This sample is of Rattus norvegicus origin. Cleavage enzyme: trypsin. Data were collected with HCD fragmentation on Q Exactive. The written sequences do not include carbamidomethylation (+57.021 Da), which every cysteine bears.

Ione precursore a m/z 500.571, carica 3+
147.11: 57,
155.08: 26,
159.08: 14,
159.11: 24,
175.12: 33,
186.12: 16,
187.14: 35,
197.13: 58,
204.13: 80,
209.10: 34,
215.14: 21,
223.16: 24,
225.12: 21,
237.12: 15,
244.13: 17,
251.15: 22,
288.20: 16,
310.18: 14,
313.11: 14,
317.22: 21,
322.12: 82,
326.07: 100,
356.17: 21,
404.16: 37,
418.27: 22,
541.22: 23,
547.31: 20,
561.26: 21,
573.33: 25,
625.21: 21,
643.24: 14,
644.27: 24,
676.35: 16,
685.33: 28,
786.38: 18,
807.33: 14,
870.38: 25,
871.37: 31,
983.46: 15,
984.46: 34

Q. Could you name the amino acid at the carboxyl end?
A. Lysine [K].

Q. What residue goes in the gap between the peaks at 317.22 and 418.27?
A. gap=101.05; residue=threonine (T); residue mass=101.05

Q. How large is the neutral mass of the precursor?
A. 1498.691 Da, which is the difference m/z − 1.00728 multiplied by 3.

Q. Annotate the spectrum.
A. 147.11 y1; 204.13 y2; 317.22 y3; 159.11 y3++; 418.27 y4; 547.31 y5; 676.35 y6; 186.12 y2-H2O; 644.27 b6-NH3; 807.33 b7-NH3

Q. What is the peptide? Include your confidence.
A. {"QASMKDYEETIGK": 0.99}

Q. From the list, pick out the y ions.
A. y1, y2, y3, y4, y5 and y6.

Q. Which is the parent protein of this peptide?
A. Alpha-aminoadipic semialdehyde dehydrogenase (Aldh7a1, Q64057), residues 82 to 94.

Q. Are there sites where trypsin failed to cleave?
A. 1, located after K5.